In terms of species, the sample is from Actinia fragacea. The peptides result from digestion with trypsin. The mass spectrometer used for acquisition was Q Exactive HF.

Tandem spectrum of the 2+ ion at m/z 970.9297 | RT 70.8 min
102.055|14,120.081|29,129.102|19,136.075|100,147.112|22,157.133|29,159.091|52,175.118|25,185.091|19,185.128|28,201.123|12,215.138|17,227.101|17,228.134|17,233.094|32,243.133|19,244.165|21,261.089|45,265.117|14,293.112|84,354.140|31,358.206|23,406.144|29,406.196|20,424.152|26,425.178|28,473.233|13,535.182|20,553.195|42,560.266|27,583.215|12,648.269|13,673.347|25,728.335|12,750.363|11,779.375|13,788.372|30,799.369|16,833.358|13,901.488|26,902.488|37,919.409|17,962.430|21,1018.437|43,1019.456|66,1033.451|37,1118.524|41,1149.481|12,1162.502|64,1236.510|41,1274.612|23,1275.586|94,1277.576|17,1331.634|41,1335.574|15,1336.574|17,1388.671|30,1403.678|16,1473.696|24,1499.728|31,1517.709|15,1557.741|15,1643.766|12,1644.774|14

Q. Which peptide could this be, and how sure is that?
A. EMYEILENMDLSDNPK, 90%

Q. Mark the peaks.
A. y1 (147.112), y2 (244.165), y3 (358.206), y4 (473.233), y5 (560.266), y6 (673.347), y7 (788.372), y8 (919.409), y9 (1033.451), y10 (1162.502), y11 (1275.586), y12 (1388.671), y13 (1517.709), b2 (261.089), b3 (424.152), b4 (553.195), y1-H2O (129.102), y13-H2O²⁺ (750.363), b3-H2O (406.144), b4-H2O (535.182), b5-H2O (648.269), a1 (102.055), a2 (233.094), internal LS (201.123), internal EI-CO (215.138), internal EI (243.133), internal YE-CO (265.117), internal YE (293.112), internal YEI (406.196), immonium Y (136.075)

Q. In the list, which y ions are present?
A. y1, y2, y3, y4, y5, y6, y7, y8, y9, y10, y11, y12 and y13.